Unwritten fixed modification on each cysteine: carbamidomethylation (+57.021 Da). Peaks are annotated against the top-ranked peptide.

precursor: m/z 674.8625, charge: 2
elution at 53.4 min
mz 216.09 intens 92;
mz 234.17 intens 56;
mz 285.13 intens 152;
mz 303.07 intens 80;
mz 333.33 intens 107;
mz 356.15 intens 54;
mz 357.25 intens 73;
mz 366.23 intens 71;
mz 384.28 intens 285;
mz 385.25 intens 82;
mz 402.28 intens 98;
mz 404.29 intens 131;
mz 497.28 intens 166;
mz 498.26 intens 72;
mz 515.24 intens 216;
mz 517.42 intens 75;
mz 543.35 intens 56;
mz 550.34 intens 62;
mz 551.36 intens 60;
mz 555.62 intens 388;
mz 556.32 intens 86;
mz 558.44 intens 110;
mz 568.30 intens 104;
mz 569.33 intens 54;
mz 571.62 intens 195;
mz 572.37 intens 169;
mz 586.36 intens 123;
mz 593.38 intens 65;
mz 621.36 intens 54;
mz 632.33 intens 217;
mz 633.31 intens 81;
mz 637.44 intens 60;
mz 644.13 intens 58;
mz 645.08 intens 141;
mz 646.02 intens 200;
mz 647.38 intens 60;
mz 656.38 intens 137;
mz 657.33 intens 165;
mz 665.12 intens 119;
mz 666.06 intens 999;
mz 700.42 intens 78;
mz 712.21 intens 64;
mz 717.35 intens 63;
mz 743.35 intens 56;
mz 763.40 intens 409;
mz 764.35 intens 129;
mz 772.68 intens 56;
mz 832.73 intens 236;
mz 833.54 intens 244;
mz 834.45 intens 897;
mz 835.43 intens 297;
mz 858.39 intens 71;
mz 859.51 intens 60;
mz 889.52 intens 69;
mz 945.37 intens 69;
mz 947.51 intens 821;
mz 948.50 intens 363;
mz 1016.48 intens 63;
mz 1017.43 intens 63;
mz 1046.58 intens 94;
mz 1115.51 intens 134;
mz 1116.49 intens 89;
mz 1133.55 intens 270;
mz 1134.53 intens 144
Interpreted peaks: 666.06 prec-H2O++, 834.45 y8, 947.51 y9, 763.40 y7, 948.50 y9 isotope, 835.43 y8 isotope, 384.28 b4-H2O, 1133.55 y11, 632.33 y6, 515.24 b5, 497.28 b5-H2O, 285.13 b3-H2O, 1134.53 y11 isotope, 1115.51 b11, 404.29 y4, 764.35 y7 isotope, 586.36 b6, 333.33 y3, 568.30 b6-H2O, 402.28 b4, 1046.58 y10, 216.09 b2, 1116.49 b11 isotope, 633.31 y6 isotope, 303.07 b3, 700.42 b7-NH3, 517.42 y5, 945.37 b9, 1016.48 b10, 717.35 b7, 234.17 y2
Candidates:
1. TNSVIAMDLAVSK (99%)
Mods: none; Molecular formula: C57H101N15O20S; Monoisotopic mass: 1347.7068 Da; Cleavages seen: 10 of 12; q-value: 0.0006; Order taken from the database: T1-N2, S12-K13

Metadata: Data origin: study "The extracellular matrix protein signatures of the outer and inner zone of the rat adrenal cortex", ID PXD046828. Source organism: Rattus norvegicus. The sample: strain: Sprague-Dawley; extract: decellularized extracellular matrix; sex: female. Proteolysis was carried out with trypsin. Run on LTQ Orbitrap Velos, fragmented with CID. Expect fragment mass errors of up to 0.5 m/z.